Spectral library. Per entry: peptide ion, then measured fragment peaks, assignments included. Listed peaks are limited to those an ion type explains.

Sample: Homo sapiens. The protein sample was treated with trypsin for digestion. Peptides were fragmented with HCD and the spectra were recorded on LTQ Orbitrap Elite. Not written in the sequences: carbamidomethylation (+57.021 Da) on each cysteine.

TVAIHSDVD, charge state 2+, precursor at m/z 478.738
-----
x=134.045 ab=9 id=y1
x=173.128 ab=100 id=a2
x=183.112 ab=3 id=b2-H2O
x=201.123 ab=19 id=b2
x=272.158 ab=4 id=b3
x=322.113 ab=3 id=internal HSD-H2O
x=322.187 ab=21 id=internal AIH
x=340.124 ab=13 id=internal HSD
x=409.221 ab=6 id=internal AIHS
x=439.191 ab=6 id=internal HSDV
x=554.216 ab=6 id=y5-H2O
x=572.230 ab=15 id=y5
x=724.363 ab=7 id=b7
x=738.347 ab=4 id=y7-H2O
x=756.351 ab=12 id=y7
-----
Match probability: 95%

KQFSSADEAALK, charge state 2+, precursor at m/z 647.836
-----
x=120.081 ab=4 id=imm F
x=129.102 ab=100 id=y1-H2O
x=130.086 ab=14 id=y1-NH3
x=147.113 ab=25 id=y1
x=239.150 ab=13 id=b2-H2O
x=240.133 ab=16 id=b2-NH3
x=245.077 ab=4 id=internal DE
x=257.161 ab=8 id=b2
x=260.196 ab=13 id=y2
x=272.125 ab=5 id=internal EAA
x=316.114 ab=4 id=internal ADE
x=331.233 ab=11 id=y3
x=386.219 ab=3 id=b3-H2O
x=387.150 ab=3 id=internal ADEA
x=402.271 ab=11 id=y4
x=404.229 ab=6 id=b3
x=531.313 ab=12 id=y5
x=574.778 ab=6 id=b11++
x=639.323 ab=7 id=precursor-NH3++
x=717.370 ab=5 id=y7
x=764.358 ab=5 id=b7
x=804.408 ab=11 id=y8
x=891.441 ab=21 id=y9
x=893.399 ab=7 id=b8
x=964.439 ab=7 id=b9
x=1035.474 ab=13 id=b10
x=1038.509 ab=36 id=y10
x=1149.548 ab=13 id=y11-NH3
x=1166.568 ab=14 id=y11
-----
Match probability: 99%

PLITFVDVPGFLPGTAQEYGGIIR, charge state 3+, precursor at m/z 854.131
-----
x=120.081 ab=41 id=imm F
x=136.075 ab=13 id=imm Y
x=155.081 ab=24 id=internal PG
x=175.118 ab=16 id=y1
x=183.149 ab=12 id=a2
x=199.180 ab=20 id=internal LI-CO
x=211.144 ab=20 id=b2
x=227.175 ab=14 id=internal LI
x=228.134 ab=6 id=internal GGI
x=238.118 ab=11 id=internal PGT-H2O
x=256.129 ab=12 id=internal PGT
x=302.149 ab=14 id=internal PGF
x=324.227 ab=14 id=b3
x=327.167 ab=5 id=internal PGTA
x=407.262 ab=6 id=b4-H2O
x=415.233 ab=10 id=internal PGFL
x=425.277 ab=4 id=b4
x=515.331 ab=13 id=y5
x=572.344 ab=13 id=b5
x=622.325 ab=5 id=y12-H2O++
x=622.823 ab=14 id=y12-NH3++
x=631.329 ab=48 id=y12++
x=671.412 ab=11 id=b6
x=678.393 ab=21 id=y6
x=786.442 ab=34 id=b7
x=807.439 ab=22 id=y7
x=885.509 ab=26 id=b8
x=935.491 ab=30 id=y8
x=1006.532 ab=17 id=y9
x=1039.586 ab=12 id=b10
x=1107.564 ab=11 id=y10
x=1164.601 ab=13 id=y11
x=1243.639 ab=11 id=y12-H2O
x=1261.652 ab=100 id=y12
-----
Match probability: 99%